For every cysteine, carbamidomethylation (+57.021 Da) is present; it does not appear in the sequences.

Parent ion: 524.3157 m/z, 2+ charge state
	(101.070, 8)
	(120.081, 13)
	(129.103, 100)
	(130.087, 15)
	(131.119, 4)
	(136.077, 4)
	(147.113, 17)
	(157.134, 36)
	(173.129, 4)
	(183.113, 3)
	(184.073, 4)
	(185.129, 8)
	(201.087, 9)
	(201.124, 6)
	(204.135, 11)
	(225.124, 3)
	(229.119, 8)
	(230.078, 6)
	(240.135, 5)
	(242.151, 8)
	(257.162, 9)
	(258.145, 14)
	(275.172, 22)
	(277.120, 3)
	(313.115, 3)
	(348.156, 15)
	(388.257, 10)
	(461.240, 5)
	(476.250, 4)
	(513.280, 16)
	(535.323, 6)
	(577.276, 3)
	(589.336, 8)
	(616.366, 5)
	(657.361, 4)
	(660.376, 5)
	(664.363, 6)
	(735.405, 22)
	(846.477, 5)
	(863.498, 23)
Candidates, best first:
1) ALKAEFLQK [near certain]
Modified residues: none
Monoisotopic mass: 1046.6124 Da
Precursor error: +4.2 ppm
Explained intensity: 78%
Backbone bonds with an ion: 7 of 8
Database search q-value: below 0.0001
Observed mass: 1046.617 Da
Ions assigned:
m/z 147.113: y1
m/z 275.172: y2
m/z 388.257: y3
m/z 535.323: y4
m/z 664.363: y5
m/z 735.405: y6
m/z 863.498: y7
m/z 185.129: b2
m/z 660.376: b6
m/z 129.103: y1-H2O
m/z 130.087: y1-NH3
m/z 257.162: y2-H2O
m/z 258.145: y2-NH3
m/z 846.477: y7-NH3
m/z 157.134: a2
m/z 201.087: int(AE)
m/z 242.151: int(LQ)
m/z 277.120: int(EF)
m/z 348.156: int(AEF)
m/z 461.240: int(AEFL)
m/z 476.250: int(KAEF)
m/z 101.070: imm Q
m/z 120.081: imm F

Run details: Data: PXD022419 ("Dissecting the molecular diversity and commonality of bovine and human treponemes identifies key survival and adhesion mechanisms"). The sample: material: cell pellet. Enzyme: trypsin. Instrument for these spectra: Q Exactive.